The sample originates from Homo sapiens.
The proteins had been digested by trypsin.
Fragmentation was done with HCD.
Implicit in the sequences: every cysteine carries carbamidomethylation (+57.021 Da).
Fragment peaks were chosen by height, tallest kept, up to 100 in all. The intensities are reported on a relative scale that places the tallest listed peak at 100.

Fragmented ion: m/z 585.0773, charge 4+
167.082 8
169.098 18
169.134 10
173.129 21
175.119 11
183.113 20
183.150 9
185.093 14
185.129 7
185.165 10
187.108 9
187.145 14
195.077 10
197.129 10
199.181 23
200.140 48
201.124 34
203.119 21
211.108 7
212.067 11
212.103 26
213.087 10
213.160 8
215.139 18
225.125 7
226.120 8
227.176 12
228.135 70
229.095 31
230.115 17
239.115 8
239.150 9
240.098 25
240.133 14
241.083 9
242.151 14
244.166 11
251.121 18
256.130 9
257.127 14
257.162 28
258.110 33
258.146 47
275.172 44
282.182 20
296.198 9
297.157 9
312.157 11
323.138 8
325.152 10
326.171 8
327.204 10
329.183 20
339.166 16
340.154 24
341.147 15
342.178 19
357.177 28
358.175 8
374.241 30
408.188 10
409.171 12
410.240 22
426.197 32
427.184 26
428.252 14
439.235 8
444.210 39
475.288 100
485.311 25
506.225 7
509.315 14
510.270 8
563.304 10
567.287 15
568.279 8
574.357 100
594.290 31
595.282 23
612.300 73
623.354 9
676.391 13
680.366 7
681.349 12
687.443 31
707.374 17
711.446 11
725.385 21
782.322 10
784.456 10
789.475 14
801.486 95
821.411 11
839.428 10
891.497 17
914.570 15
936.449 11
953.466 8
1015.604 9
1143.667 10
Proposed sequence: QEVSPALNNLQQTLNIVTVQK [high]
Molecular formula: C101H173N29O34
Calculated mass: 2336.2700 Da
Matched intensity: 72%
Bonds covered: 15 of 20
Protein: Laminin subunit alpha-3 (LAMA3, Q16787)
Protein's organism: Homo sapiens
Residues the ladder does not order: Q1-E2, P5-A6, L10-Q11, Q12-T13, Q20-K21
Fragment assignments: 275.172 y2; 374.241 y3; 475.288 y4; 574.357 y5; 687.443 y6; 801.486 y7; 914.570 y8; 1143.667 y10; 258.110 b2; 357.177 b3; 444.210 b4; 612.300 b6; 725.385 b7; 839.428 b8; 953.466 b9; 257.162 y2-H2O; 258.146 y2-NH3; 784.456 y7-NH3; 240.098 b2-H2O; 241.083 b2-NH3; 339.166 b3-H2O; 340.154 b3-NH3; 426.197 b4-H2O; 427.184 b4-NH3; 594.290 b6-H2O; 707.374 b7-H2O; 821.411 b8-H2O; 936.449 b9-NH3; 230.115 a2; 329.183 a3; 167.082 internal-SP-H2O; 169.098 internal-PA; 173.129 internal-VT-CO; 183.113 internal-VT-H2O; 185.093 internal-SP; 185.129 internal-AL; 185.165 internal-IV-CO; 187.108 internal-VS; 187.145 internal-TL-CO; 197.129 internal-TL-H2O; 200.140 internal-LN-CO; 201.124 internal-VT; 213.160 internal-IV; 215.139 internal-TL; 228.135 internal-LN; 229.095 internal-NN; 242.151 internal-LQ; 256.130 internal-SPA; 257.127 internal-QQ; 282.182 internal-PAL; 327.204 internal-NIV; 342.178 internal-LNN; 358.175 internal-QQT; 428.252 internal-NIVT; 510.270 internal-PALNN; 623.354 internal-PALNNL